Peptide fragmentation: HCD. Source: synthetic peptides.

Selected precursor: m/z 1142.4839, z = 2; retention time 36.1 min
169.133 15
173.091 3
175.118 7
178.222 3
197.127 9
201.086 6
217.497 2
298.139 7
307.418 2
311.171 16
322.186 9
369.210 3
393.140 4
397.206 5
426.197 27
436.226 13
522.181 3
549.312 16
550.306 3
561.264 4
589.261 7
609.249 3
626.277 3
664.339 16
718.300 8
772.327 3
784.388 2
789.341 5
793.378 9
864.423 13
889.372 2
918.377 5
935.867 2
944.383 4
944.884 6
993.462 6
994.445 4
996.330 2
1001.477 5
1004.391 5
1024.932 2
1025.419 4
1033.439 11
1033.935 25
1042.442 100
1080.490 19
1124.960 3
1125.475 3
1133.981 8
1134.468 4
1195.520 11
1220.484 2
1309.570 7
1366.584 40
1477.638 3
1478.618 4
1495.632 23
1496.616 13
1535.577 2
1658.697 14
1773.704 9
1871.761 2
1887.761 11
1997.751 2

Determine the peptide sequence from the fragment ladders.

Charge 2+ and m/z 1142.4839 put the neutral mass of the precursor at 2282.953 Da.

Starting from water plus a proton (19.018), the y series reads from the C-terminus:
y1 175.118: +156.100 = R
y2 322.186: +147.068 = F
y3 436.226: +114.040 = N
y4 549.312: +113.086 = L/I
y5 664.339: +115.027 = D
y6 793.378: +129.039 = E
y7 864.423: +71.045 = A
y8 993.462: +129.039 = E
y9 1080.490: +87.028 = S
y10 1195.520: +115.030 = D
y11 1309.570: +114.050 = N
y12 1366.584: +57.014 = G
y13 1495.632: +129.048 = E
y14 1658.697: +163.065 = Y
y15 1773.704: +115.007 = D
y16 1887.761: +114.057 = N
From the last y ion to the intact peptide (MH+): 396.20 = a gap, left open

b ladder (N-terminus first), start = proton (1.007):
b2 201.086: +200.079 = a gap that could be A + E
b3 298.139: +97.053 = P
b4 397.206: +99.067 = V
b6 626.277: +229.071 = a gap that could be D + N
b7 789.341: +163.064 = Y
b8 918.377: +129.036 = E

Sequence with mass gaps: <gap 200.079>PVNDYEGNDSEAEDLNFR. L is written for L/I.

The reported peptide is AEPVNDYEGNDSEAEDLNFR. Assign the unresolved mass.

200.079 = AE (calculated 200.080)
Total: 2282.956 Da calculated, 2282.953 Da from the precursor.

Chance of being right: 99%
Matched peaks: 1042.442 = y18++, 1366.584 = y12, 426.197 = int PVND, 1033.935 = y18-NH3++, 1495.632 = y13, 1080.490 = y9, 311.171 = int PVN, 664.339 = y5, 549.312 = y4, 169.133 = int PV-CO, 1658.697 = y14, 864.423 = y7, 436.226 = y3, 1195.520 = y10, 1887.761 = y16, 1033.439 = y18-H2O++, 793.378 = y6, 1773.704 = y15, 197.127 = int PV, 322.186 = y2, 718.300 = int PVNDYE, 1133.981 = parent-NH3++, 589.261 = y10-H2O++, 175.118 = y1, 1309.570 = y11, 298.139 = b3, 993.462 = y8, 201.086 = b2, 944.884 = y16++ isotope, 789.341 = b7, 918.377 = b8, 397.206 = b4, 944.383 = y16++, 393.140 = int NDY, 626.277 = b6, 609.249 = b6-NH3, 173.091 = a2, 369.210 = a4, 522.181 = int NDYE, 935.867 = y16-NH3++